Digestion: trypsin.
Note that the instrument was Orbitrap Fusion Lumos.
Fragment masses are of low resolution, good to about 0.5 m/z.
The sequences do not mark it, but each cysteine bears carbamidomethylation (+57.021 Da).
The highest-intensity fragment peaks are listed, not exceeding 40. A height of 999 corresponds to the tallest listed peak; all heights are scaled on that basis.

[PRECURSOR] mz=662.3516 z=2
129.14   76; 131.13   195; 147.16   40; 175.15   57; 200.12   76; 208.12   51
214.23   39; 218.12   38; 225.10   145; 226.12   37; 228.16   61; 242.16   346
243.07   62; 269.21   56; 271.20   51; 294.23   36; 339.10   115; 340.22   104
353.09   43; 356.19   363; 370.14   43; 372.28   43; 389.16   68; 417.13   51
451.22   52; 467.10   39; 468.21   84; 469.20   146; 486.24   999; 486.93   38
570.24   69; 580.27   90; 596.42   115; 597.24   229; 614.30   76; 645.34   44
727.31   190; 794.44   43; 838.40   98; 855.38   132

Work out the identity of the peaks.
y1-H2O 129.14, y1 147.16, y2 218.12, b2 228.16, b3-NH3 339.10, b3 356.19, b4-H2O 451.22, b4 469.20, y7-NH3 838.40, y7 855.38

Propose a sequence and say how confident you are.
1. KVQIFDLM[Oxidation]DAK [almost certain, 98%]

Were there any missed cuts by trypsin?
missed=1; after K1.

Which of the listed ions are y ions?
y1, y2 and y7.

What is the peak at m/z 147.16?
The ion at m/z 147.16 is y1, corresponding to the last residue (K), charge 1+.